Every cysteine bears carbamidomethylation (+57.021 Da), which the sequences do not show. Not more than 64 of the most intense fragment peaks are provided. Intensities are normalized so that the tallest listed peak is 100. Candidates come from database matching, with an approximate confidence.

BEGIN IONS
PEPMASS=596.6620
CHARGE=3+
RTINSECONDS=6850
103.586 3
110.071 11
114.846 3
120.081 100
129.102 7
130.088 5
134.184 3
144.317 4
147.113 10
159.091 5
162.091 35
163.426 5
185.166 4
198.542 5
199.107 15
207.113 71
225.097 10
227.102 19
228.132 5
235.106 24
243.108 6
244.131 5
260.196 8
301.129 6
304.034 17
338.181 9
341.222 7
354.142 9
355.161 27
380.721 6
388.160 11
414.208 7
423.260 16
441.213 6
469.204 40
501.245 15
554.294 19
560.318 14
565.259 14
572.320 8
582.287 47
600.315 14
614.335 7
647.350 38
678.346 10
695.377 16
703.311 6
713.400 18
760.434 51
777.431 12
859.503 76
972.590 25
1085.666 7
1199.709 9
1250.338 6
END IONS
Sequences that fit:
1. FSPEQNLIVLSHYLK, 99%
Mods: none | Calculated mass: 1786.9618 Da | Error: +1.3 ppm | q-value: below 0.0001 | Taxon: Helicobacter cinaedi
Identified fragments: immonium H 110.071, immonium F 120.081, y1-H2O+ 129.102, y1-NH3+ 130.088, y1+ 147.113, PE-CO internal 199.107, a2+ 207.113, SH internal 225.097, PE internal 227.102, NL internal 228.132, b2+ 235.106, QN internal 243.108, y2+ 260.196, HY internal 301.129, LSH internal 338.181, PEQ internal 355.161, y6++ 380.721, SHY internal 388.160, y3+ 423.260, PEQN internal 469.204, LSHY internal 501.245, y4+ 560.318, PEQNL internal 582.287, y5+ 647.350, b6+ 703.311, y6+ 760.434, y13++ 777.431, y7+ 859.503, y8+ 972.590, y9+ 1085.666, y10+ 1199.709

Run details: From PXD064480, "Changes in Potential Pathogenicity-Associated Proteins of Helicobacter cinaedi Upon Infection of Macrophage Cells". Sample origin: Helicobacter cinaedi CCUG 18818 = ATCC BAA-847. The proteins were cleaved with trypsin. The mass spectrometer used for acquisition was Q Exactive HF.